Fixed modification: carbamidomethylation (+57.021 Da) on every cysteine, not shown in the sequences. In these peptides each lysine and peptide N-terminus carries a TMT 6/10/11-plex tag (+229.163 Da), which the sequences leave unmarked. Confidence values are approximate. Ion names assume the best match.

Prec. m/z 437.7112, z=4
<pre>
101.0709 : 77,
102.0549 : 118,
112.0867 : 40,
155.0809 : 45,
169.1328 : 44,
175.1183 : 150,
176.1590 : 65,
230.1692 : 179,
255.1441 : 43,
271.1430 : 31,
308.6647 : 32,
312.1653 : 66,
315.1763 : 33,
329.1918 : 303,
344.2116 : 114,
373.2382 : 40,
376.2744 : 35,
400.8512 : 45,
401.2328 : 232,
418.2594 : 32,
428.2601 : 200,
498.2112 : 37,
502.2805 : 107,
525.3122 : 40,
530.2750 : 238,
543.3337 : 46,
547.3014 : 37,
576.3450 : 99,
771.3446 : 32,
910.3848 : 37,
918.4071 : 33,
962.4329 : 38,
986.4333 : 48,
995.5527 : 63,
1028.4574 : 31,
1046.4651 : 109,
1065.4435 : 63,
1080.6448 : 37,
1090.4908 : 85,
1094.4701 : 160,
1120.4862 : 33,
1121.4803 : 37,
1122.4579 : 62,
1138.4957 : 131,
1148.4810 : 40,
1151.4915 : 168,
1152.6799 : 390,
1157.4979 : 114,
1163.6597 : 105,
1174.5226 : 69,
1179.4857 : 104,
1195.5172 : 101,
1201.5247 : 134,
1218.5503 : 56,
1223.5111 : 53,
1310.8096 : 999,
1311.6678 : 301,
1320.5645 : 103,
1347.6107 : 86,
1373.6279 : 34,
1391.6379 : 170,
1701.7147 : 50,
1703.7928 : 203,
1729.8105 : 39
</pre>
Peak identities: no ion series assigned
Rank 1: unassigned

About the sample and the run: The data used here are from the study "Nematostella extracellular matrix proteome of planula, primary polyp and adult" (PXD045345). The biological source of the sample is Nematostella vectensis. Conditions of this sample: material: decellularized mesoglea (extracellular matrix). Enzyme: trypsin. Instrument of acquisition: Q Exactive.